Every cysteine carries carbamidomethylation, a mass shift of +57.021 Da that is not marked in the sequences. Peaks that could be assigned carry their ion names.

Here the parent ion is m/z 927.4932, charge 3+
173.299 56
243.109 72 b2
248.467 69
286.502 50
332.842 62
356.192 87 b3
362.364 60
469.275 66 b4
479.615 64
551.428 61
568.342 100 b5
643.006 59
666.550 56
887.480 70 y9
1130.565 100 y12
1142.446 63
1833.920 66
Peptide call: NQLLVDLGSELNLGAIDGAAEADLGALK
Certainty: 0.60
Lower-ranked matches: anything else, probability 0.40

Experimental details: The sample under study is from Mycolicibacterium smegmatis. Conditions of this sample: material: cells; genotype: CarD-FLAG; treatment: anhydrotetracycline induction; dose: 1 ng/mL anhydrotetracycline; time: exponential phase (6 h); medium: Middlebrook 7H9 with 0.2% glycerol and 0.05% Tween 80; extract: anti-FLAG immunoprecipitation eluate. The proteins were cleaved with trypsin. Fragmentation: HCD; instrument: Orbitrap Fusion Lumos.